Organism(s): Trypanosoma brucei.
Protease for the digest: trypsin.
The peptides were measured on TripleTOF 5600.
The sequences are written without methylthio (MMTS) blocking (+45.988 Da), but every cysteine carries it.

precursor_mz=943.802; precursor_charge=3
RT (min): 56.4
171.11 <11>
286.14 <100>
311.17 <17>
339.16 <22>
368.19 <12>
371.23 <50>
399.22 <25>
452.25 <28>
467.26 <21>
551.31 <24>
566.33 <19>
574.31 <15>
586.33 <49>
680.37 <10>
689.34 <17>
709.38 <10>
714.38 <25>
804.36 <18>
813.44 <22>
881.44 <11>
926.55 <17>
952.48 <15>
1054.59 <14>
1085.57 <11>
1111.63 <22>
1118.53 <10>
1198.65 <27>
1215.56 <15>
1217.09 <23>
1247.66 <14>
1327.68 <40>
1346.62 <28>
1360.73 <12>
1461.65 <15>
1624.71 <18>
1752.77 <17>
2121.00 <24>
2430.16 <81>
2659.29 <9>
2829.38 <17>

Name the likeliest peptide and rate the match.
GLDIPNVGVVIQYDMPSNIDDYVHR
Posterior probability: 99%
Alternative assignments: none

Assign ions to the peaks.
b3 (286.14); a4 (371.23); y11 (1346.62); b4 (399.22); y18 (2121.00); internal-PNVGV (467.26); internal-PNVGVV (566.33); y13 (1624.71); y6 (804.36); internal-PNV (311.17); y14 (1752.77); prec (2829.38); y5 (689.34); y4 (574.31); y12 (1461.65); y10 (1215.56); internal-PNVG (368.19); b2 (171.11); b7 (709.38); y9 (1118.53); y23 (2659.29)

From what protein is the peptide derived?
Probable eukaryotic initiation factor 4A (Tb10.61.2130, Q388E8), residues 475 to 499.